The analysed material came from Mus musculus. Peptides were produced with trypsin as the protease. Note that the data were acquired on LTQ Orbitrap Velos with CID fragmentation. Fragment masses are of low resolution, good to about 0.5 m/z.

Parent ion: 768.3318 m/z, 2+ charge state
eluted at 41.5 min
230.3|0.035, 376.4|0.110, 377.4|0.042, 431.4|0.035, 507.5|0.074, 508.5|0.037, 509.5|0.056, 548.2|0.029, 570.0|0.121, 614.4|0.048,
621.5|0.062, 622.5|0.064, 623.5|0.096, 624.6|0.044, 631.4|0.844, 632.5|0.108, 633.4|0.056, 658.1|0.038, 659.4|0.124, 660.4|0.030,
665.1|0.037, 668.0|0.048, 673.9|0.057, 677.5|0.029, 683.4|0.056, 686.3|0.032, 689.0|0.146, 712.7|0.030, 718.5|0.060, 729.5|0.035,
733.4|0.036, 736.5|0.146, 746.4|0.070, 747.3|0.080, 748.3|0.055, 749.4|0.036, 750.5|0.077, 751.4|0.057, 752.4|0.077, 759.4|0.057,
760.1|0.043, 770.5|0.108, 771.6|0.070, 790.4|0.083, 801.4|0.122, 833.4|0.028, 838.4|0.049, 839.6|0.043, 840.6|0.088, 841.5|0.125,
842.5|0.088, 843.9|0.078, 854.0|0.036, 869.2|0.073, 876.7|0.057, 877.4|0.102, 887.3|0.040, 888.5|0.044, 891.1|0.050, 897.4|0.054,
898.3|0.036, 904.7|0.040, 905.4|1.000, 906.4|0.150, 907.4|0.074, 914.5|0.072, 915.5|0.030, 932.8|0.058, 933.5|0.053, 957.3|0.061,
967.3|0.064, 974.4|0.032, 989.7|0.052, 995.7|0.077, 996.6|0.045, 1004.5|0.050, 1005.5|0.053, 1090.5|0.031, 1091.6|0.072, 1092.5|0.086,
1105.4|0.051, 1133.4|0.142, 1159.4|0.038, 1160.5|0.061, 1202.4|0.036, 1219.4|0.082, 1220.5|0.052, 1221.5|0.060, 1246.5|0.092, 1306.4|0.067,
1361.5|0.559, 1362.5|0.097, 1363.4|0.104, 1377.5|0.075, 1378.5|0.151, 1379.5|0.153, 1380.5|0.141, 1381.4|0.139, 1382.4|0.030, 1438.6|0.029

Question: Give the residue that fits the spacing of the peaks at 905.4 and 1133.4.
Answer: Taking the difference yields 228.0, in agreement with cysteine (C) with N-ethylmaleimide, residue mass 228.1.

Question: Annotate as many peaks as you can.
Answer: b2 (431.4), y4 (631.4), y4 M+1 (632.5), b3 (659.4), b3 M+1 (660.4), y5 (746.4), b4 (790.4), y6 (877.4), b5-H2O (887.3), b5-NH3 (888.5), b5 (905.4), b5 M+1 (906.4), b6 (1133.4), y8-NH3 (1202.4), y8 (1219.4), y8 M+1 (1220.5), b7 (1246.5), b8 (1361.5), b8 M+1 (1362.5)

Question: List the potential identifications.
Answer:
1. [TMT6plex]-SNC[Nethylmaleimide]MDC[Nethylmaleimide]LDR 99%

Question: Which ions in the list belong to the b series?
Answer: b2, b3, b4, b5, b6, b7 and b8.

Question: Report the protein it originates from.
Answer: Phosphatidylinositol-3-phosphatase SAC1 (Sacm1l, Q9EP69), residues 387 to 395.

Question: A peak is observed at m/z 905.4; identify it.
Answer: m/z 905.4 is labelled b5, which refers to the first 5 residues (SNCMD), charge 1+.